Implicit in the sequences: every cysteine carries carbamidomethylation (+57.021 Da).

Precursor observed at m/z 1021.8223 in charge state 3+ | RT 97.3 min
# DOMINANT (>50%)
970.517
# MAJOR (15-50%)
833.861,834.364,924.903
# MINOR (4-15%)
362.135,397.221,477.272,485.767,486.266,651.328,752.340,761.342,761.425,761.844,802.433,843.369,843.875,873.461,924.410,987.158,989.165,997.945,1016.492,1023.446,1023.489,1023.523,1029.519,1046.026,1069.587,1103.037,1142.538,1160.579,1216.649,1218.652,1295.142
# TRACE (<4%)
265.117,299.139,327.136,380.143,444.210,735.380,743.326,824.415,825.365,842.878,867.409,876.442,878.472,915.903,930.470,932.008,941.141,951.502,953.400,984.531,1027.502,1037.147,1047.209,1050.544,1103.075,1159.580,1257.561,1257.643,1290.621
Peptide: IVTSSYTDFQDYTYYFVPAPWLCVK
Confidence: fairly high, 90%
Modifications: only the fixed ones; Elemental formula: C147H203N29O41S; Calculated monoisotopic mass: 3062.4412 Da; Backbone bonds with an ion: 9 of 24; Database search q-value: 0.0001; Order not shown by the fragments: I1-Y6, T7-D8, F9-Q10, Y12-Y15, P20-K25
Annotation: [(362.135, "int. YTD-H2O"), (380.143, "int. YTD"), (397.221, "int. PWL"), (485.767, "y_8(2+)"), (651.328, "b_6"), (802.433, "y_6"), (867.409, "b_8"), (873.461, "y_7"), (970.517, "y_8"), (1016.492, "y_16-H2O(2+)"), (1069.587, "y_9"), (1142.538, "b_10"), (1216.649, "y_10"), (1257.561, "b_11")]

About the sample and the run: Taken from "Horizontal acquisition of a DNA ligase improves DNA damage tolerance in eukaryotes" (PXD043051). Organism: Adineta vaga. Experimental condition: material: whole animal soluble protein extract. The protease used was trypsin. Mass spectrometer used: timsTOF Pro.